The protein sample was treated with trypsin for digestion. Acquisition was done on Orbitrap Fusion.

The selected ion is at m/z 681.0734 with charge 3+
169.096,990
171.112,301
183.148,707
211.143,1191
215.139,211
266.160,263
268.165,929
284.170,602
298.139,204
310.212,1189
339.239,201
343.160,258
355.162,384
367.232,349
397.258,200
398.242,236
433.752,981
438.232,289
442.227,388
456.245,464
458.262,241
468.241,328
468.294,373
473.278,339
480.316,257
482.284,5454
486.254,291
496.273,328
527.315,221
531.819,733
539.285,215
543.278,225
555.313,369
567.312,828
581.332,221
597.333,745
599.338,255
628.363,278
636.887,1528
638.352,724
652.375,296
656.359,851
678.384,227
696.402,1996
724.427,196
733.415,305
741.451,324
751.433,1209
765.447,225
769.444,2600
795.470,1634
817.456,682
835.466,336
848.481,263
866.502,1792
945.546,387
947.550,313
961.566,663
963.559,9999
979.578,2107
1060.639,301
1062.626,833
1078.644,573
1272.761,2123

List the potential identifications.
LGIGDVTLPIVPAVVEAIHK
Estimated probability: 99%

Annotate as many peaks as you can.
y9 at 963.559, y9(2+) at 482.284, b8 at 769.444, y12 at 1272.761, b10 at 979.578, y6 at 696.402, b9 at 866.502, y7 at 795.470, y12(2+) at 636.887, b8-H2O at 751.433, int LP at 211.143, int PIV at 310.212, int PA at 169.096, y8(2+) at 433.752, int VPA at 268.165, b7 at 656.359, y10 at 1062.626, int PAVVEA at 567.312, y5 at 597.333, y10(2+) at 531.819, b7-H2O at 638.352, int LP-CO at 183.148, b10-H2O at 961.566, y2 at 284.170, b11 at 1078.644, b5 at 456.245, y9-H2O at 945.546, y4 at 468.294, b6 at 555.313, int VPAV at 367.232, y9-H2O(2+) at 473.278, int PAVVE at 496.273, a8 at 741.451, b2 at 171.112, b11-H2O at 1060.639, b5-H2O at 438.232, a7 at 628.363, y2-H2O at 266.160, b9-H2O at 848.481, int GIGD at 343.160, y7(2+) at 398.242, y6-H2O at 678.384, a6 at 527.315, int TL at 215.139, y3 at 397.258

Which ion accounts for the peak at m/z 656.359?
m/z 656.359, ion b7, the first 7 residues (LGIGDVT), charge 1+.

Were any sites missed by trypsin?
Missed cleavages: none.

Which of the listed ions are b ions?
b2, b5, b6, b7, b8, b9, b10 and b11.

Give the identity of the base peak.
At m/z 963.559 the ion is y9, which denotes the last 9 residues (PAVVEAIHK), charge 1+.